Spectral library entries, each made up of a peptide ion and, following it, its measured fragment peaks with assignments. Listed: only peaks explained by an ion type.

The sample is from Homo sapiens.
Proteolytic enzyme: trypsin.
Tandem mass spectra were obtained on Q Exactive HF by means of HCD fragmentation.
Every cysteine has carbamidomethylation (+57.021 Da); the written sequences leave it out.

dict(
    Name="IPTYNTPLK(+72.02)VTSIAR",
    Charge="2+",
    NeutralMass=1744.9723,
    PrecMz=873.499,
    mz_values=[1056.641,1272.740,1271.727,816.944,808.445,1157.682,211.144,312.191,646.392,476.212,1434.789,1535.833,577.263,362.170,846.499,959.596,294.180,547.320],
    intensity_values=[100.0,23.1,22.9,22.1,20.4,20.1,17.7,17.7,16.4,14.9,14.8,14.2,14.0,13.1,11.4,11.0,9.3,9.1],
    assignment=["y9","y11 isotope","y11","y14++","y14-NH3++","y10","b2","b3","y6","int(PTYN)","y12","y13","int(PTYNT)","int(PTY)","y7","y8","b3-H2O","y5"]
)
ID confidence: 0.90